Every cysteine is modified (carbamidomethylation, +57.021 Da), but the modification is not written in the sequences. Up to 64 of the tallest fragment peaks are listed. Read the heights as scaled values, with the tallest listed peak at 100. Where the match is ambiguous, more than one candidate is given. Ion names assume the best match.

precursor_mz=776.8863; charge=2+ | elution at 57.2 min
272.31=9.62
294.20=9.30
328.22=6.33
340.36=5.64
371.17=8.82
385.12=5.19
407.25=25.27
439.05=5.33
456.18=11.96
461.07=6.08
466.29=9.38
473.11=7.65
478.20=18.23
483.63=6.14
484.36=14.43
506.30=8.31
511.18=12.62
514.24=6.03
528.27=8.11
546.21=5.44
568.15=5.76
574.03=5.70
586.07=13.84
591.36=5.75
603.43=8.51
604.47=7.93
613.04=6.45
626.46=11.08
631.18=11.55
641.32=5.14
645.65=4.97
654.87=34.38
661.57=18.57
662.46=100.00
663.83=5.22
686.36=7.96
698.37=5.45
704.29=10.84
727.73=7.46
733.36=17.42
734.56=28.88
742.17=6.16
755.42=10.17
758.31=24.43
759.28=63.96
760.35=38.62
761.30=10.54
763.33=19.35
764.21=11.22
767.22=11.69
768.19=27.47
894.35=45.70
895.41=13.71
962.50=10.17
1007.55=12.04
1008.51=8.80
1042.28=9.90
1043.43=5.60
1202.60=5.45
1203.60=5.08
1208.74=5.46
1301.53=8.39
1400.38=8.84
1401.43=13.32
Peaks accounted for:
mz,ion
511.18,y4
626.46,y5 +D
763.33,y6 +H
894.35,y7 +M
1007.55,y8 +I
654.87,y11++ +TEA
546.21,b5
1042.28,b9
1202.60,b10 +C
1301.53,b11 +V
1400.38,b12 +V
328.22,b3-H2O
528.27,b5-H2O
641.32,b6-H2O
764.21,y6 iso1
895.41,y7 iso1
1008.51,y8 iso1
1043.43,b9 iso1
1203.60,b10 iso1
ID: MLTEAIMHDCVVK[Label:13C(6)], 99%
Formula: C59[13C]6H111N17O20S3
Intensity explained: 27%
Bonds covered: 9 of 12
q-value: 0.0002
Order taken from the database: M1-L2, T3-A5

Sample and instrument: The sample was taken from Mus musculus. The sample: strain: TtT/GF; material: cultured cells; silac mix: vehicle (light) and TGFβ (heavy); fraction: fraction 8. For digestion, trypsin was used. For these measurements the instrument was LTQ Orbitrap. Expect fragment mass errors of up to 0.5 m/z.